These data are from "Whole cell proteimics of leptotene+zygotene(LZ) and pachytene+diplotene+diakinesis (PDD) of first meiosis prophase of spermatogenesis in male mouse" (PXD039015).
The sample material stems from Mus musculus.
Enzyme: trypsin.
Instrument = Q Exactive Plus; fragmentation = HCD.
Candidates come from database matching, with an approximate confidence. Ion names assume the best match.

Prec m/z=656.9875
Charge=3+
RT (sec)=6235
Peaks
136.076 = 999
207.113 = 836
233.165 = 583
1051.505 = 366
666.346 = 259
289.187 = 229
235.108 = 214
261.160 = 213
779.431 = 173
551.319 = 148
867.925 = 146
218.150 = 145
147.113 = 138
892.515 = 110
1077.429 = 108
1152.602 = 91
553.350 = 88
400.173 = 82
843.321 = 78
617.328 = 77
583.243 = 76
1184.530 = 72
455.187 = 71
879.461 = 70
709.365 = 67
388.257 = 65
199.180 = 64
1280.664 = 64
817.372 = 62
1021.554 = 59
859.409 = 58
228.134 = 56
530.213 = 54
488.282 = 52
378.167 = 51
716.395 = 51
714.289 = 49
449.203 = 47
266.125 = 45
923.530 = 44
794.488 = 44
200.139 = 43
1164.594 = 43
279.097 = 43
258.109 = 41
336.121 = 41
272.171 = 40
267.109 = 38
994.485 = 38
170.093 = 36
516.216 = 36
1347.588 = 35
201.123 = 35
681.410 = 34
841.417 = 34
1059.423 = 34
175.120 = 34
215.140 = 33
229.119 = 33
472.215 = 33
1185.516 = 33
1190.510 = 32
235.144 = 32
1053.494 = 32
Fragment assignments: 147.113 y1+ | 218.150 y2+ | 289.187 y3+ | 388.257 y4+ | 551.319 y5+ | 666.346 y6+ | 779.431 y7+ | 892.515 y8+ | 1021.554 y9+ | 1152.602 y10+ | 1280.664 y11+ | 709.365 y12++ | 867.925 y15++ | 235.108 b2+ | 1077.429 b9+ | 1190.510 b10+ | 200.139 y2-H2O+ | 201.123 y2-NH3+ | 859.409 y15-NH3++ | 400.173 b7-H2O++ | 1059.423 b9-H2O+ | 530.213 b9-H2O++ | 207.113 a2+ | 229.119 int. LD | 266.125 int. HQ | 267.109 int. EH | 279.097 int. DY | 378.167 int. DYV | 449.203 int. DYVA | 455.187 int. TSEH | 136.076 imm(Y)
Putative peptide: AYTSEHQMELLDYVAAK
How sure: 0.99
Elemental formula: C87H133N21O29S
Calculated monoisotopic mass: 1967.9299 Da
Intensity explained: 63%
Source protein: Meiotic recombination protein DMC1/LIM15 homolog (Dmc1, Q61880)
Position in protein: 193-209
Organism: Mus musculus
Observed mass: 1967.941 Da
Order taken from the database: A1-Y2, T3-E5